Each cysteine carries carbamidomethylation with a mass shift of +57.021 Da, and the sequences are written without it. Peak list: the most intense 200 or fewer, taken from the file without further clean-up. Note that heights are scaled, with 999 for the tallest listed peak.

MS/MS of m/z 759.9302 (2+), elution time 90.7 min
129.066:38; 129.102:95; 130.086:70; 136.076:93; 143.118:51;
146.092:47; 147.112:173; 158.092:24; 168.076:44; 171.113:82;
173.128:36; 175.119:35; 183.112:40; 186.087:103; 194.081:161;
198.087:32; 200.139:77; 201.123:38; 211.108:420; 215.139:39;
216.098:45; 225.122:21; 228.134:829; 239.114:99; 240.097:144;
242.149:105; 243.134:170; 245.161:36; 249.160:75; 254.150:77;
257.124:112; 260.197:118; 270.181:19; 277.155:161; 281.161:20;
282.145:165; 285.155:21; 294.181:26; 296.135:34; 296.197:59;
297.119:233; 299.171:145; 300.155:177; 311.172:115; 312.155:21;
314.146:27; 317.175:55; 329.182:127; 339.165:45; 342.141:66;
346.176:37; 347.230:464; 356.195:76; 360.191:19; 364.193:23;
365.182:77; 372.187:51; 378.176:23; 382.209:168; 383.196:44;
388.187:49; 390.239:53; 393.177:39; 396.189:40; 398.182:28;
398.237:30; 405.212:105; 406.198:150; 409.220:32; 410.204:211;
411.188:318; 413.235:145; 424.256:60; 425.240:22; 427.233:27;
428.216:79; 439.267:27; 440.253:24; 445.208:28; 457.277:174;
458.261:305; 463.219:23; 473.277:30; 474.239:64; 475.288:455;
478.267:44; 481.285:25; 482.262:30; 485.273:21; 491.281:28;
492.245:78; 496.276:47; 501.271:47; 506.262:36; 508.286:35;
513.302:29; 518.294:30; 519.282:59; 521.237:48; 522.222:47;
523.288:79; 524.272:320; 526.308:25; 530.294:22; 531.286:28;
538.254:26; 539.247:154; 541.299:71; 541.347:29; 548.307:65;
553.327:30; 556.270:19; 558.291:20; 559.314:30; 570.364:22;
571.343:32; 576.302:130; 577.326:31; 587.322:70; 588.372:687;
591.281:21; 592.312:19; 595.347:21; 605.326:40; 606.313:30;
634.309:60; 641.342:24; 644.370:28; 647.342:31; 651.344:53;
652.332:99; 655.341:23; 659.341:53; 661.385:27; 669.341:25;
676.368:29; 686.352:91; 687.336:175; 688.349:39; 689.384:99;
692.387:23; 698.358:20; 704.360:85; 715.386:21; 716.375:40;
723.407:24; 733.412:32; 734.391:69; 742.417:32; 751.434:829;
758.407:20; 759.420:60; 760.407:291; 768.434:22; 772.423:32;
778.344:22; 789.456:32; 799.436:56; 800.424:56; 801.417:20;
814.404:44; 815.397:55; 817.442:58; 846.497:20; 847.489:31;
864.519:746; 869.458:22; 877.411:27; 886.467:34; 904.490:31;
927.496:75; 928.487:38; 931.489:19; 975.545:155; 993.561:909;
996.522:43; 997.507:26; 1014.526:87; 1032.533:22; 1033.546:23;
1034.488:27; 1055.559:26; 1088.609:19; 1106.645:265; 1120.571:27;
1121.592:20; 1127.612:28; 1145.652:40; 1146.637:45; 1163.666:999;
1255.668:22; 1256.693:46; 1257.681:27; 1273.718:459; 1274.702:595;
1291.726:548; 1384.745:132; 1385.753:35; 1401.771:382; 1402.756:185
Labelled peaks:
147.112 y1 +K
260.197 y2 +L
347.230 y3 +S
475.288 y4 +Q
588.372 y5 +L
751.434 y6 +Y
864.519 y7 +L
993.561 y8 +E
1106.645 y9 +L
1163.666 y10 +G
1291.726 y11 +Q
228.134 b2 +VQ
356.195 b3 +Q
655.341 b6 +GLE
931.489 b8 +LY
129.102 y1-H2O
130.086 y1-NH3
457.277 y4-H2O
458.261 y4-NH3
570.364 y5-H2O
571.343 y5-NH3
847.489 y7-NH3
975.545 y8-H2O
1145.652 y10-H2O
1146.637 y10-NH3
1273.718 y11-H2O
1274.702 y11-NH3
1401.771 y12-H2O
1402.756 y12-NH3
211.108 b2-NH3
339.165 b3-NH3
396.189 b4-NH3
508.286 b5-H2O
200.139 a2
143.118 internal GL-CO
158.092 internal QG-CO
171.113 internal GL
173.128 internal SL-CO
183.112 internal SL-H2O
186.087 internal QG
198.087 internal QS-H2O
201.123 internal SL
215.139 internal LE-CO
216.098 internal QS
225.122 internal LE-H2O
242.149 internal LQ
243.134 internal LE
249.160 internal LY-CO
257.124 internal QQ
277.155 internal LY
282.145 internal GLE-H2O
299.171 internal QGL
300.155 internal GLE
311.172 internal LQS-H2O
314.146 internal QQG
329.182 internal LQS
388.187 internal ELY-H2O
390.239 internal LYL
405.212 internal YLQ
406.198 internal ELY
427.233 internal QQGL
428.216 internal QGLE
492.245 internal YLQS
518.294 internal LYLQ
519.282 internal LELY
136.076 Y immonium
Leading candidate: VQQGLELYLQSLK
Estimated confidence: near certain, 99%
Competing matches: none found
Calculated mass: 1517.8453 Da
Share of listed intensity explained: 64%
Backbone bonds with an ion: 11 of 12
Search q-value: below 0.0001
Neutral mass: 1517.846 Da

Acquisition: Digest: trypsin. The instrument in this experiment was Orbitrap Fusion Lumos.